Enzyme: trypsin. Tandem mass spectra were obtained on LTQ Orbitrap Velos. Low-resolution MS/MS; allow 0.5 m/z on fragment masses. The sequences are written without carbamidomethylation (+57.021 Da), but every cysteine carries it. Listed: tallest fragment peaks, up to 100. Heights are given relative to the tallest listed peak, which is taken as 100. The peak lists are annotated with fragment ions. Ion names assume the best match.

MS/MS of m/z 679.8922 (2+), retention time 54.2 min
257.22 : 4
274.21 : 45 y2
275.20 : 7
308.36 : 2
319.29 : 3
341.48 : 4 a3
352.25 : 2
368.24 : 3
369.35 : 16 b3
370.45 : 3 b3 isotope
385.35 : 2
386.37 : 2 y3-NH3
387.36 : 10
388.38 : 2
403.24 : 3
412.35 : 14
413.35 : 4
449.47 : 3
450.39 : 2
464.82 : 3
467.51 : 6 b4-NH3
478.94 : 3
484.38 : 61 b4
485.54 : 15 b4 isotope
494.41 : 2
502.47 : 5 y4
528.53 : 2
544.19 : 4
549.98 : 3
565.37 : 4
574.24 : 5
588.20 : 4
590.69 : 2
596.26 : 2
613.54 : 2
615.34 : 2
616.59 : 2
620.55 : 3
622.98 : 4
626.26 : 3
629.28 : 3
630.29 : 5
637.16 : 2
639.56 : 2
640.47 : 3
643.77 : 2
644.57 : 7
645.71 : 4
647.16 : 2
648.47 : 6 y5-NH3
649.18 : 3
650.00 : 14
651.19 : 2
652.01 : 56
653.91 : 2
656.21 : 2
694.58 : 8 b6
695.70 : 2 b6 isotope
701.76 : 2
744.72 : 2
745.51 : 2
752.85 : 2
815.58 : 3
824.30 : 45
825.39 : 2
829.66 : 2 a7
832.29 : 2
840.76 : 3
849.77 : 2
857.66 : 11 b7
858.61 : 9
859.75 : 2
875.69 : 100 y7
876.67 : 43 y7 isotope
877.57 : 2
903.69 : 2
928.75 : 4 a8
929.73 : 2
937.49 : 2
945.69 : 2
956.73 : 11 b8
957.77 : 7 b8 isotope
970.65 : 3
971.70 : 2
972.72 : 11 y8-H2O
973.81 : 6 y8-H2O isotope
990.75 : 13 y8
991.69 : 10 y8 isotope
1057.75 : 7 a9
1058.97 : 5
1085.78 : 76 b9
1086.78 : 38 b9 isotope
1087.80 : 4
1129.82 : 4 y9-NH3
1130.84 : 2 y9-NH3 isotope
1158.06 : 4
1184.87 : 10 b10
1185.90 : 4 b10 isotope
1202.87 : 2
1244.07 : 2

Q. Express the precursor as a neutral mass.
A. In daltons, 1357.770, from (m/z − 1.00728) × 2.

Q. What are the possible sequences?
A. VLRDPIYVEVR
Posterior probability: 99%
Lower-ranked matches: none close

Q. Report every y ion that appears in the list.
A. y2, y4, y7 and y8.